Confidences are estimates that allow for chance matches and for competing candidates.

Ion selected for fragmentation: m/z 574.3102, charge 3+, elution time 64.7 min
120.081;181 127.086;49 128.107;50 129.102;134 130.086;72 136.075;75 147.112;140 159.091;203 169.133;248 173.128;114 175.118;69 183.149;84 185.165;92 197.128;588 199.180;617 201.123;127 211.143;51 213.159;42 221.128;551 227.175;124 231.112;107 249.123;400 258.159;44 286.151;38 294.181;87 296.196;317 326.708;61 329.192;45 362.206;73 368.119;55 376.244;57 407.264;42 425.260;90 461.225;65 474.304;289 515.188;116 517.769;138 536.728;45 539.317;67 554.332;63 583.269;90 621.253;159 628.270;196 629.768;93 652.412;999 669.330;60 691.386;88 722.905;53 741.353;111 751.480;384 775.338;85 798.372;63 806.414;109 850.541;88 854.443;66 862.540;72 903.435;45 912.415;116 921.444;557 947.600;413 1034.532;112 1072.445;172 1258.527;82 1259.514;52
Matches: {"EFPLENEPILTYKK": "fairly confident"}
Modified residues: none
Mass error: +0.3 ppm
Cleavages seen: 5 of 13
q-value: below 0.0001
Protein match: Multifunctional fusion protein (A0A7M7LJ07)
Residues: 33-46
Taxon: Nasonia vitripennis
Fragment ions:
652.412: y5
249.123: a2
120.081: imm(F)
147.112: y1
129.102: y1-H2O
583.269: int PLENE
136.075: imm(Y)
862.540: y7
130.086: y1-NH3
539.317: y4
326.708: y5++
722.905: y12++

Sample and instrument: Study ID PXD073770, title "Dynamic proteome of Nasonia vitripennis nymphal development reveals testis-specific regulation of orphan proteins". Sample organism: Nasonia vitripennis. The protein sample was treated with trypsin for digestion. The spectra were recorded on Q Exactive HF.